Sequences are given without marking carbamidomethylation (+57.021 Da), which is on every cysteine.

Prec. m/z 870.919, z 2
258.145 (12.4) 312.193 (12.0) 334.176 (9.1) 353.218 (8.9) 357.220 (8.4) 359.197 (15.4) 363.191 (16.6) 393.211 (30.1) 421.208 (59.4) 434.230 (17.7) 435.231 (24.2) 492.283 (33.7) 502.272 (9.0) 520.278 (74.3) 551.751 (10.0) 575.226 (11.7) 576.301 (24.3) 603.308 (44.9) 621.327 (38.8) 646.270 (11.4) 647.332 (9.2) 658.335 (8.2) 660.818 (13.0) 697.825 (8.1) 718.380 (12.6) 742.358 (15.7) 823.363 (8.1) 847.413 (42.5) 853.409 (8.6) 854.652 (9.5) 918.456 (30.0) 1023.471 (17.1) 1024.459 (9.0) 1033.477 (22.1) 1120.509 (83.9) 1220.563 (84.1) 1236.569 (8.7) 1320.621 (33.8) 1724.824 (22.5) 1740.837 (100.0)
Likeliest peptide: SGLYVTSDAQ[Deamidated]AAAAAESK
Estimated probability: 0.99
Close rivals: none close
Modified residues: deamidation on Q10 | Formula: C73H117N19O30 | Share of listed intensity explained: 75% | Backbone bonds with an ion: 13 of 17 | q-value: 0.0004 | Protein's organism: Caulobacter vibrioides | Measured neutral mass: 1739.823 Da | Residues the ladder does not order: S1-L3, E16-K18
Matched peaks:
258.145 (12.4)(b3) 312.193 (12.0)(unknown) 334.176 (9.1)(int GLY) 353.218 (8.9)(unknown) 357.220 (8.4)(unknown) 359.197 (15.4)(unknown) 363.191 (16.6)(y3) 393.211 (30.1)(a4) 421.208 (59.4)(b4) 434.230 (17.7)(y4) 435.231 (24.2)(unknown) 492.283 (33.7)(a5) 502.272 (9.0)(b5-H2O) 520.278 (74.3)(b5) 551.751 (10.0)(y12-H2O 2+) 575.226 (11.7)(unknown) 576.301 (24.3)(y6) 603.308 (44.9)(b6-H2O) 621.327 (38.8)(b6) 646.270 (11.4)(unknown) 647.332 (9.2)(y7) 658.335 (8.2)(unknown) 660.818 (13.0)(y14 2+) 697.825 (8.1)(unknown) 718.380 (12.6)(y8) 742.358 (15.7)(y15 2+) 823.363 (8.1)(unknown) 847.413 (42.5)(y9) 853.409 (8.6)(unknown) 854.652 (9.5)(unknown) 918.456 (30.0)(y10) 1023.471 (17.1)(b10) 1024.459 (9.0)(unknown) 1033.477 (22.1)(y11) 1120.509 (83.9)(y12) 1220.563 (84.1)(unknown) 1236.569 (8.7)(b13) 1320.621 (33.8)(y14) 1724.824 (22.5)(unknown) 1740.837 (100.0)(prec)

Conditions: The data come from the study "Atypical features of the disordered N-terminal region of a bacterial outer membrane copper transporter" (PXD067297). Source species: Caulobacter vibrioides NA1000. Sample conditions: strain: NA1000; medium: PYE. Protease: trypsin. The mass spectrometer used for acquisition was timsTOF Pro.